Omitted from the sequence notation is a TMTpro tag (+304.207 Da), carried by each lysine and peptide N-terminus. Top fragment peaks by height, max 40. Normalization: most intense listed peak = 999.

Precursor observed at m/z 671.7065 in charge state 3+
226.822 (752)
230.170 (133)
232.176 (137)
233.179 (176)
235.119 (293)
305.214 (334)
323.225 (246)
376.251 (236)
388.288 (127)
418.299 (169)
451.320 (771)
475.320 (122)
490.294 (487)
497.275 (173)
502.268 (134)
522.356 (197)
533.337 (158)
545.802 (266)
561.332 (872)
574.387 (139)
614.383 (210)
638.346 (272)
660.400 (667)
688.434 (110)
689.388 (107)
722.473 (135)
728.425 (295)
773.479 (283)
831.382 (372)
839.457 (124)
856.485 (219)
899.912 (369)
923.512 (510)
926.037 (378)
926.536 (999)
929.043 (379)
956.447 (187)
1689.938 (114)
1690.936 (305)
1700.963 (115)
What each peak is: 451.320 (y1); 614.383 (y2); 728.425 (y3); 856.485 (y4); 497.275 (y5^2); 545.802 (y6^2); 418.299 (b1); 475.320 (b2); 574.387 (b3); 923.512 (b6); 839.457 (y4-NH3); 305.214 (cleaved tag)
Candidate sequences:
1. IGVFSDPHQNYK (0.99)
Calculated mass: 2012.0977 Da | Explained intensity: 28% | Organism: Bdellovibrio bacteriovorus | Precursor neutral mass: 2012.098 Da

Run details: Origin (species): Bdellovibrio bacteriovorus HD100. The peptides result from digestion with trypsin. Recorded on Orbitrap Fusion Lumos.